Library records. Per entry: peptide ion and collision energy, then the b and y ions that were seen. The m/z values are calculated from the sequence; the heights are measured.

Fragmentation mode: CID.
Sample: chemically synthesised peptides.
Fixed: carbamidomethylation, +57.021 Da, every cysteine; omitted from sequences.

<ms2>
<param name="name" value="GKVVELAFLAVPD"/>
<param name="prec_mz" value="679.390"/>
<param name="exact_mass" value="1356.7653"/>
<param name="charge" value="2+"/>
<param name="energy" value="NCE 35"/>
<mz>231.098 330.166 513.303 514.287 564.345 612.871 626.387 650.879 661.356 697.424 732.393 844.493 845.477 957.577 1028.614 1127.682</mz>
<intensity>360 40 20 40 30 10 70 10 60 60 20 50 30 40 110 1000</intensity>
<ann>"y2" "y3" "b5" "y5" "b11 2+" "b12 2+" "b6" "y12 2+" "y6" "b7" "y7" "b8" "y8" "b9" "b10" "b11"</ann>
</ms2>

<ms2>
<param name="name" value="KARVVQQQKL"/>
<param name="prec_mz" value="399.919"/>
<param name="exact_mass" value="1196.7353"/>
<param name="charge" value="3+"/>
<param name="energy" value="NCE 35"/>
<mz>132.102 260.197 277.692 322.690 341.722 356.240 372.224 388.255 405.751 469.780 499.809 516.314 533.828 535.327 554.377 644.373 682.436 810.494</mz>
<intensity>50 30 30 10 40 290 20 1000 50 140 80 130 430 440 20 20 10 10</intensity>
<ann>"y1" "y2" "b5 2+" "y5 2+" "b6 2+" "b3" "y6 2+" "y3" "b7 2+" "b8 2+" "y8 2+" "y4" "b9 2+" "y9 2+" "b5" "y5" "b6" "b7"</ann>
</ms2>

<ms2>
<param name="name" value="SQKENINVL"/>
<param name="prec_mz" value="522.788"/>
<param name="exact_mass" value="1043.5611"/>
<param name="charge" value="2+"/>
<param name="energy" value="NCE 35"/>
<mz>216.098 231.170 237.121 344.193 345.213 407.706 457.241 458.297 473.235 479.272 572.340 587.278 700.362 701.383 814.405 829.478 913.474</mz>
<intensity>90 200 20 60 130 190 1000 400 100 50 40 60 260 100 330 190 120</intensity>
<ann>"b2" "y2" "b4 2+" "b3" "y3" "b7 2+" "b8 2+" "y4" "b4" "y8 2+" "y5" "b5" "b6" "y6" "b7" "y7" "b8"</ann>
</ms2>

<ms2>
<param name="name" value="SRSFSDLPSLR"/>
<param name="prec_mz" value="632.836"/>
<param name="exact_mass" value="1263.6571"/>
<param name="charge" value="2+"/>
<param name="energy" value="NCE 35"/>
<mz>244.140 472.288 585.372 589.320 680.300 700.399 787.431 793.384 934.499 977.469 1021.531 1090.553</mz>
<intensity>20 90 1000 10 970 20 30 90 30 20 90 50</intensity>
<ann>"b2" "y4" "y5" "y10 2+" "b6" "y6" "y7" "b7" "y8" "b9" "y9" "b10"</ann>
</ms2>